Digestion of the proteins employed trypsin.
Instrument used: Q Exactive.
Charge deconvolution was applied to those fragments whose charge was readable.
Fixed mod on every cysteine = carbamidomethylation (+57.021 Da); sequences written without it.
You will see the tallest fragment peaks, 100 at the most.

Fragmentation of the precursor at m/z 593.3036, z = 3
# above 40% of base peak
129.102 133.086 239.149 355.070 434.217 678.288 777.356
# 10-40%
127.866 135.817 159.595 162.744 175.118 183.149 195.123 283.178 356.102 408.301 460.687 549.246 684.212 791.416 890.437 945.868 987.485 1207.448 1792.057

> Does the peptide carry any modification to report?
None.

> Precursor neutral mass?
Take the m/z, subtract 1.00728, multiply what remains by 3, and you get 1776.889 Da.

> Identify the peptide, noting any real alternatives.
{"LKSWFEPLVEDMQR": 0.99}

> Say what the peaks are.
y1+ 175.118
y3+ 434.217
y4+ 549.246
y5+ 678.288
y6+ 777.356
b6+ 791.416
y7+ 890.437
y8+ 987.485

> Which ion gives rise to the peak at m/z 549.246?
The annotation at m/z 549.246 is y4+, which stands for the last 4 residues (DMQR), charge 1+.

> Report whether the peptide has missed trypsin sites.
No cut occurred after K2, so the count is 1.